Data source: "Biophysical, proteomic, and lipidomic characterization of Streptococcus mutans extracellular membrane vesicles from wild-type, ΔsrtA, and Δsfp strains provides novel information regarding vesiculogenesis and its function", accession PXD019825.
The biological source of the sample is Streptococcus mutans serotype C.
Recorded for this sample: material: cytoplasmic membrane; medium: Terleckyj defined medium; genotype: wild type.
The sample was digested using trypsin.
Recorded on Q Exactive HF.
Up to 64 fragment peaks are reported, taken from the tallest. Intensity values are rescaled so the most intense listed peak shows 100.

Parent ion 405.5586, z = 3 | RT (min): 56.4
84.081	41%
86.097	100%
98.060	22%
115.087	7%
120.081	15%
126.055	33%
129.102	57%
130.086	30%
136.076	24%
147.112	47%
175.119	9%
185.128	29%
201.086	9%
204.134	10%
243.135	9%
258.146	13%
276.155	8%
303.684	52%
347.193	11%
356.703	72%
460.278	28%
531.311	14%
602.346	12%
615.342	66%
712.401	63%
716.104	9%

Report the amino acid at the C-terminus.
K (lysine).

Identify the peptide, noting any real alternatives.
LEVEAAAALAEK
Est. probability: 0.99
Also possible: n/a

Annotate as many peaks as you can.
| m/z | ion |
|---|---|
| 84.081 | imm. K-NH3 |
| 86.097 | imm. L/I |
| 129.102 | y1-H2O |
| 130.086 | y1-NH3 |
| 147.112 | y1 |
| 243.135 | b2 |
| 258.146 | y2-H2O |
| 276.155 | y2 |
| 347.193 | y3 |
| 460.278 | y4 |
| 531.311 | y5 |
| 602.346 | y6 |

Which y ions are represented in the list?
y1, y2, y3, y4, y5 and y6.

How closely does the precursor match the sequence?
Using the theoretical m/z of 405.5591, one obtains an error of -1.2 ppm.